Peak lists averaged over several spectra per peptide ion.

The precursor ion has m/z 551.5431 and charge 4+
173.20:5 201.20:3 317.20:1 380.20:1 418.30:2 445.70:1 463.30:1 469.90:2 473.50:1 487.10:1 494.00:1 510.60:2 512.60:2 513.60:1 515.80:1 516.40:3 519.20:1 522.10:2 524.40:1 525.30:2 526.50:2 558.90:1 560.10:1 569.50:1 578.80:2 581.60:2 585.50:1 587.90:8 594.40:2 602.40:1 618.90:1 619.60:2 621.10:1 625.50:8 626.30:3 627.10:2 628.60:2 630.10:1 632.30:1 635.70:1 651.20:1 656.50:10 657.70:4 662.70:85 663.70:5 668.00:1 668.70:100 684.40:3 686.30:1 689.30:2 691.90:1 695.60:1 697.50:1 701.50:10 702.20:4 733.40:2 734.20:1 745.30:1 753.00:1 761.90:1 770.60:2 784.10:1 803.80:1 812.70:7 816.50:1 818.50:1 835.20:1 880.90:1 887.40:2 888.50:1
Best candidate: TVEIHGTVDNLHAAIWEIGK (confident)
Molecular formula: C99H155N27O30; Monoisotopic mass: 2202.1433 Da; Protein match: RNA-binding protein rnc1 (rnc1, O74919); Location: 226-245; Protein's organism: Schizosaccharomyces pombe
Peaks accounted for:
mz,ion
173.20,a2
201.20,b2
587.90,y16^3
625.50,y17^3
662.70,y18-H2O^3 or y18-NH3^3
668.70,y18^3
701.50,y19^3
733.40,y13^2
812.70,y15^2

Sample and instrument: The sample analysed here came from Schizosaccharomyces pombe. Fragmentation was carried out by CID. The fragment scans are low resolution (about ±0.5 m/z).